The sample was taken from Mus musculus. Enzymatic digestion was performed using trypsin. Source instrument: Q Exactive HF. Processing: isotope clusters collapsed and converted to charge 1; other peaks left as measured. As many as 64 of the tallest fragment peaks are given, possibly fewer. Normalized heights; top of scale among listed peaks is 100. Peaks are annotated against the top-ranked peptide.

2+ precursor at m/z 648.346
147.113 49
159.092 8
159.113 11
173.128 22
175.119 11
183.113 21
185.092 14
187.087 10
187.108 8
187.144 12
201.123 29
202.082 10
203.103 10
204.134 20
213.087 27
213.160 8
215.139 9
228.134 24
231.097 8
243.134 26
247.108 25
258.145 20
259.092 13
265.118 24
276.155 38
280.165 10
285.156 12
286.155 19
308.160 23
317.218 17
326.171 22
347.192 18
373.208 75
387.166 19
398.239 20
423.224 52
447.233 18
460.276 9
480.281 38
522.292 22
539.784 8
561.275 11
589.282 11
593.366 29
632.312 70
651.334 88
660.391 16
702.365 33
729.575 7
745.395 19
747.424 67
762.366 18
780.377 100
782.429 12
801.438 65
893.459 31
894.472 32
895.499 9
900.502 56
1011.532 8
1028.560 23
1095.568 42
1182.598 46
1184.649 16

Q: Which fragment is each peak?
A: {"147.113": "y1", "173.128": "a2", "183.113": "b2-H2O", "201.123": "b2", "258.145": "y2-H2O", "276.155": "y2", "347.192": "y3", "460.276": "y4", "660.391": "y6", "747.424": "y7", "1095.568": "y10", "1182.598": "y11"}

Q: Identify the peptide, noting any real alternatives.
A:
* ISSNFSSIIAEK | 99%

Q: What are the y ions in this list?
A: y1, y2, y3, y4, y6, y7, y10 and y11.

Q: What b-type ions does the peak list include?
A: b2.

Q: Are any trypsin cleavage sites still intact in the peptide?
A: The peptide contains none.